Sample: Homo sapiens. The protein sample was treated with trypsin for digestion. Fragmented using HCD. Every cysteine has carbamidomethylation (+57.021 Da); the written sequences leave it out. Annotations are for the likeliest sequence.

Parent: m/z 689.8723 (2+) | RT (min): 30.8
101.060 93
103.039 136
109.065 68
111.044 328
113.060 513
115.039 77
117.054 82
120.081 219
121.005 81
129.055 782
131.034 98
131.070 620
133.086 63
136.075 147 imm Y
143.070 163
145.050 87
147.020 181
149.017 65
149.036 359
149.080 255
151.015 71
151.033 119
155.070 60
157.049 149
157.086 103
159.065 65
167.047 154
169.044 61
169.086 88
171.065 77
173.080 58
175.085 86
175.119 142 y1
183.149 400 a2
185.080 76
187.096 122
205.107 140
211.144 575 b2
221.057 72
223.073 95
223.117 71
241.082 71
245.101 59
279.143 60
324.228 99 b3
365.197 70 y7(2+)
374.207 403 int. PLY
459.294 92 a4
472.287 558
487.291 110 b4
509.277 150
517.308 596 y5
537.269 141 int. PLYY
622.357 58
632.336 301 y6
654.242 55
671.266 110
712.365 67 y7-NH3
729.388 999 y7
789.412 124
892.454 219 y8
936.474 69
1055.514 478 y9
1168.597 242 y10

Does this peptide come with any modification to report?
Yes, it bears deamidation on N7.

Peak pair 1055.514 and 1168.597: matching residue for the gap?
Between the peaks lies a gap of 113.083, matching leucine or isoleucine (L/I), for which the residue mass is 113.084.

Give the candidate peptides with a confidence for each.
IPLYYPN(+0.98)AGLTR (very high, 99%)

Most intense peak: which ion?
At m/z 729.388: y7, corresponding to the last 7 residues (PNAGLTR), charge 1+.

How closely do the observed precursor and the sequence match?
The deviation from the calculated m/z of 689.8719 is +0.6 ppm.

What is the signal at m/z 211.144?
At m/z 211.144: b2, corresponding to the first 2 residues (IP), charge 1+.

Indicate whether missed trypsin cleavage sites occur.
No, none.